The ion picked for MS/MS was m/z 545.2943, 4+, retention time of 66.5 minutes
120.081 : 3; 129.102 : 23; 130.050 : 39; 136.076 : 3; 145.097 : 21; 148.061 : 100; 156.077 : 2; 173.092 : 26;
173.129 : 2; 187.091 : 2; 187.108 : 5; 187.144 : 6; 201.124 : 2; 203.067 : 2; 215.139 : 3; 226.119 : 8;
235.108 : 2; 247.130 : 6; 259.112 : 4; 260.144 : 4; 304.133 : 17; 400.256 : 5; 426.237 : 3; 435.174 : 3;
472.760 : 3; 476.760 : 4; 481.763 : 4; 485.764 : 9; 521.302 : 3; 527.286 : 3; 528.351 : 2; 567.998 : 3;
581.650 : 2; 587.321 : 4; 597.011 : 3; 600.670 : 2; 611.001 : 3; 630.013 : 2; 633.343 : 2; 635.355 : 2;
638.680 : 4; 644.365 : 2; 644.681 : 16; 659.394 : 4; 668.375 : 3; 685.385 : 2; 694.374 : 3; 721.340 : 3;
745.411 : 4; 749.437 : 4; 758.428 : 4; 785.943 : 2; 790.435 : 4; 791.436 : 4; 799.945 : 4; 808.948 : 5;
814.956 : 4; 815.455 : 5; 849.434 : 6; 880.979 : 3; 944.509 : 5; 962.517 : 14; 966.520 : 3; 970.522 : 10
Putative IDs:
1) TAMMKSAKLPQTVKTLSDVE (99%)
Modifications: none | Molecular formula: C93H164N24O31S2 | Backbone bonds with an ion: 11 of 19 | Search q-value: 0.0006 | Neutral mass: 2177.148 Da
Labelled peaks:
148.061 → y1
130.050 → y1-H2O
173.092 → b2
145.097 → a2
304.133 → b3
644.681 → b18^3
962.517 → b9
226.119 → internal-PQ
849.434 → b8
187.144 → internal-TL-CO
247.130 → y2
944.509 → b9-H2O
400.256 → internal-SAKL
808.948 → b15^2
799.945 → b15-H2O^2
758.428 → b14^2
481.763 → b9^2
260.144 → internal-MK
721.340 → b7
426.237 → internal-PQTV
472.760 → b9-H2O^2
435.174 → b4
966.520 → b18^2
215.139 → internal-TL
694.374 → b13^2
201.124 → internal-TV
203.067 → internal-SD
173.129 → internal-TV-CO

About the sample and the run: The protein sample was treated with Asp-N for digestion. Spectra from Orbitrap Exploris 480, fragmentation method HCD.